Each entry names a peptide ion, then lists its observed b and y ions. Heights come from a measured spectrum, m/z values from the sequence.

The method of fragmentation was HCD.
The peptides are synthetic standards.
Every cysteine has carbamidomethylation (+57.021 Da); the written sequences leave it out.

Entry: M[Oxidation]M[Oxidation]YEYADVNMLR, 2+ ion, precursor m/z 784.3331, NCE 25
175.119, 13 (y1); 288.203, 11 (y2); 295.078, 71 (b2); 419.243, 5 (y3); 458.141, 27 (b3)
533.286, 22 (y4); 587.184, 29 (b4); 632.355, 24 (y5); 710.815, 6 (y11(2+)); 747.382, 31 (y6)
750.247, 12 (b5); 818.419, 61 (y7); 981.482, 93 (y8); 1110.525, 63 (y9); 1273.588, 100 (y10)

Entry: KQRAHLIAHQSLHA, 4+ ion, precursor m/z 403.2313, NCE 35
227.114, 100 (y2); 311.183, 42 (b5(2+)); 346.677, 21 (y6(2+)); 352.546, 23 (b9(3+)); 367.725, 27 (b6(2+))
395.232, 22 (b10(3+)); 424.267, 17 (b7(2+)); 427.230, 37 (y4); 459.785, 35 (b8(2+)); 528.315, 44 (b9(2+))
555.289, 21 (y5); 763.385, 13 (y7); 918.563, 17 (b8)

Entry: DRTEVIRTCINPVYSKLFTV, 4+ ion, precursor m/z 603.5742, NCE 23
118.086, 6 (y1); 219.134, 3 (y2); 373.183, 1 (b3); 377.857, 1 (b9(3+)); 415.552, 2 (b10(3+))
429.242, 9 (y7(2+)); 435.743, 1 (b7(2+)); 453.566, 34 (b11(3+)); 485.917, 7 (b12(3+)); 486.267, 6 (b8(2+))
518.940, 3 (b13(3+)); 527.303, 8 (y9(2+)); 566.282, 12 (b9(2+)); 584.324, 1 (y10(2+)); 601.294, 1 (b5)
604.334, 48 (y15(3+)); 607.381, 2 (y5); 622.824, 10 (b10(2+)); 679.846, 100 (b11(2+)); 682.698, 1 (b17(3+))
694.413, 7 (y6); 731.721, 2 (b18(3+)); 765.404, 4 (b19(3+)); 766.088, 2 (y19(3+)); 777.906, 15 (b13(2+))
857.477, 48 (y7); 1053.598, 2 (y9)